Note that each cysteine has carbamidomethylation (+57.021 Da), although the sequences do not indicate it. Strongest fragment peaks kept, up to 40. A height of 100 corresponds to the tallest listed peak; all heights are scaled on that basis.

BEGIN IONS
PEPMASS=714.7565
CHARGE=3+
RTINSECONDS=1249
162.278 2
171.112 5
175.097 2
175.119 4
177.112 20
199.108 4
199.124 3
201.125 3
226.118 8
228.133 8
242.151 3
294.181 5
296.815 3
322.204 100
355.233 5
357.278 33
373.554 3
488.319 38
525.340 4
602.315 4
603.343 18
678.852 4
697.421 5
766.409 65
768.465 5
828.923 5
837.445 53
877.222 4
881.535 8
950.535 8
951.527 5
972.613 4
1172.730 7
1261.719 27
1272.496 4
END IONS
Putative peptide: ATALGLAVAIPTLIAYN[+0.9840]SLLR (strong, 90%)
Modifications: deamidation on N17
Molecular formula: C99H168N24O28
Theoretical neutral mass: 2141.2460 Da
Share of listed intensity explained: 54%
Taxon: Helicobacter pylori
Assignments:
175.119	y1
488.319	y4
603.343	y5
766.409	y6
837.445	y7
950.535	y8
1261.719	y11
697.421	b8
768.465	b9
881.535	b10
226.118	b3-H2O
171.112	LG internal
199.108	PT internal
201.125	SL internal
242.151	ALG internal
355.233	ALGL internal

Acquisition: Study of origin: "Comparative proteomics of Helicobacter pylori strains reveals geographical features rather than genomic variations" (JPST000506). Experimental condition: organism: Helicobacter pylori. Proteins were proteolysed with trypsin.